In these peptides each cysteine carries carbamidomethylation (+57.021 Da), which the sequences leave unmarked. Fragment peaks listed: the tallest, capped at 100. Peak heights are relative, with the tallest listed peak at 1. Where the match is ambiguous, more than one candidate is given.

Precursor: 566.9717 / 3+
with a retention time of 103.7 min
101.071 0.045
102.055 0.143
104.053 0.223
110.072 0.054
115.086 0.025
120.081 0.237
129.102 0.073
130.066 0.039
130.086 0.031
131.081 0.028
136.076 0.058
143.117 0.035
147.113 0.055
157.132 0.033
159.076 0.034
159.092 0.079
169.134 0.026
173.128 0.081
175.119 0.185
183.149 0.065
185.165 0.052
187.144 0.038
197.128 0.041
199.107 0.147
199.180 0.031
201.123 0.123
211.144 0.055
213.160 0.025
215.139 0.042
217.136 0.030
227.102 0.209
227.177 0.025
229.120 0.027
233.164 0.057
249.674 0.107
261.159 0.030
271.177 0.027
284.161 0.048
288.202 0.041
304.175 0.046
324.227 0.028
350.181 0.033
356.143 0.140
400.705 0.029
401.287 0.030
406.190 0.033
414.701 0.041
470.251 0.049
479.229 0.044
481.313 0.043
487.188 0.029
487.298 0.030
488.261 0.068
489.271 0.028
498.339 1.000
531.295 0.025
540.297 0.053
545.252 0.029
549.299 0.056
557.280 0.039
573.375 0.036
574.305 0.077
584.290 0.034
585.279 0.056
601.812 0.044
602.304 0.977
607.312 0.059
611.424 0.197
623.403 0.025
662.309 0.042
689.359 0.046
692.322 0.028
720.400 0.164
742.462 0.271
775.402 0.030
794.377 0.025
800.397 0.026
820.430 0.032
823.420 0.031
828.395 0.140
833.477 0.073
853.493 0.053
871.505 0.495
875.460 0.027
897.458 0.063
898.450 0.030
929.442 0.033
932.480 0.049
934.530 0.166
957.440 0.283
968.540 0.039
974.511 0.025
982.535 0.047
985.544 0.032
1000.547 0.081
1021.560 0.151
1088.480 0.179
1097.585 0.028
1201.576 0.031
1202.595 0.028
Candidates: {"RFPSNPEEMLPILR": "99%"}
Precursor error: +0.6 ppm | Cleavages seen: 11 of 13 | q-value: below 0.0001 | Observed mass: 1697.893 Da | Order not shown by the fragments: R1-F2, P3-S4
Peaks accounted for:
498.339  y4
602.304  b5
871.505  y7
957.440  b8
742.462  y6
120.081  imm. F
104.053  imm. M
227.102  int. PE
611.424  y5
175.119  y1
1088.480  b9
199.107  int. PE-CO
102.055  imm. E
356.143  int. PEE
828.395  b7
249.674  y4++
1000.547  y8
574.305  a5
488.261  b4
183.149  int. LP-CO
549.299  y9++
585.279  b5-NH3
211.144  int. LP
853.493  y7-H2O
540.297  y9-H2O++
470.251  b4-H2O
982.535  y8-H2O
689.359  y12-H2O++
304.175  b2
479.229  b8++
481.313  y4-NH3
288.202  y2
414.701  b7++
584.290  b5-H2O
406.190  b7-NH3++
350.181  b6++
929.442  a8
1201.576  b10
199.180  int. IL-CO
401.287  y3
487.188  int. PEEM
324.227  int. LPI
271.177  y2-NH3
227.177  int. IL
Likely co-fragmented peptide: ISTLLDMTLK (2+), giving y1 147.113, b2 201.123, y5 607.312, y7 833.477, y8 934.530, y9 1021.560

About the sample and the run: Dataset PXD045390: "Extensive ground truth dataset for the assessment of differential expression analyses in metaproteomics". The sample was digested using trypsin. Spectra were recorded on Orbitrap Exploris 480 using HCD fragmentation.